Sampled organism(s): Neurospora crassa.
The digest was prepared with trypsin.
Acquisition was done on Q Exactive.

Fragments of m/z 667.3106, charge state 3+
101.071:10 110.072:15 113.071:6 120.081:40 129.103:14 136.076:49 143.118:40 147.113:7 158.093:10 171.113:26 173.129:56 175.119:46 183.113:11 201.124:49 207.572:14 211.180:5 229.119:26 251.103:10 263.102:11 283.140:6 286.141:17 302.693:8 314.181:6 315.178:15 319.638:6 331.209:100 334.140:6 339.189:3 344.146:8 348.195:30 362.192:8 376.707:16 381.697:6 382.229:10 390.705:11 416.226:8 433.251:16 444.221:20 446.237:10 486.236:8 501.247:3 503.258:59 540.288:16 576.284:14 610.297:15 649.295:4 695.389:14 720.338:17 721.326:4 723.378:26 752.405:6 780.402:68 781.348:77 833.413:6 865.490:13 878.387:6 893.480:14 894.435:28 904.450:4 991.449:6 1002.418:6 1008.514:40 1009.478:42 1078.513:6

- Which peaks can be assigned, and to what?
  136.076 Imm-Y
143.118 LG-CO internal
158.093 b3++
171.113 LG internal
175.119 y1
201.124 LD-CO internal
229.119 LD internal
286.141 GLD internal
314.181 y3-NH3
315.178 b3
331.209 y3
344.146 DLD internal
362.192 b7-H3PO4++
390.705 b8-H3PO4++
416.226 a4
444.221 b4
446.237 y4
486.236 y5-NH3
503.258 y5
610.297 b11++
649.295 y6-NH3
721.326 y13-H2O++
723.378 b7-H3PO4
780.402 b8-H3PO4
781.348 y7
878.387 b8
893.480 b9-H3PO4
894.435 y8
1008.514 b10-H3PO4

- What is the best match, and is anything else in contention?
  1) GTREPS[Phospho]LGLDLDYGDGVR: secure, 98%

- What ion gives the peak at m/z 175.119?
  You are looking at y1 at m/z 175.119, which corresponds to the last residue (R), charge 1+.